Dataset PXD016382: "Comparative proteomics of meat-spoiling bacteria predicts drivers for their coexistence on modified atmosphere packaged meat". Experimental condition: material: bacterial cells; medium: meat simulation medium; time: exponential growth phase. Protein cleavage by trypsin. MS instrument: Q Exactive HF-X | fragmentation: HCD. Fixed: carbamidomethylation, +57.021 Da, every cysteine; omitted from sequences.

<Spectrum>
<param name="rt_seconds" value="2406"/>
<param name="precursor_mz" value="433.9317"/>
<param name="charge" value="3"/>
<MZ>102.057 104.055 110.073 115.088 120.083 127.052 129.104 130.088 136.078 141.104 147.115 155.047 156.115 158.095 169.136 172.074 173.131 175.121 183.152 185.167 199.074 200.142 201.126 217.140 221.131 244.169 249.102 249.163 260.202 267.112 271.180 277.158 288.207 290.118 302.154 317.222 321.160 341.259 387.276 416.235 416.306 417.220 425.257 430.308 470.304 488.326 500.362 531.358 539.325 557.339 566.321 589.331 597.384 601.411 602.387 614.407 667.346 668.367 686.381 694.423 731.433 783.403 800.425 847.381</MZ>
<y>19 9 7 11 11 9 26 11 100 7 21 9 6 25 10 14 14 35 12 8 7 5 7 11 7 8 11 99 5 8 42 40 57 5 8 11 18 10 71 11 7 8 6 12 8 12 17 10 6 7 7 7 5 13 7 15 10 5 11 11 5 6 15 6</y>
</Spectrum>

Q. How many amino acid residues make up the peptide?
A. A total of 11 residues.

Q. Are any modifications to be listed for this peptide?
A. Negative.

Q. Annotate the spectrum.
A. 175.121 [y1 +R]; 288.207 [y2 +L]; 387.276 [y3 +V]; 500.362 [y4 +I]; 614.407 [y5 +N]; 341.259 [b3 +KLV]; 470.304 [b4 +E]; 557.339 [b5 +S]; 686.381 [b6 +E]; 800.425 [b7 +N]; 158.095 [y1-NH3]; 271.180 [y2-NH3]; 597.384 [y5-NH3]; 539.325 [b5-H2O]; 668.367 [b6-H2O]; 783.403 [b7-NH3]; 102.057 [imm. E]

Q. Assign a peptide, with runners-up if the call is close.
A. KLVESENIVLR
Probability correct: 99%
Probably mixed in: GNYTLGIK (2+, m/z 433.25): 147.115 [y1]; 172.074 [b2]; 260.202 [y2]; 317.222 [y3]; 430.308 [y4]; 531.358 [y5]; 694.423 [y6]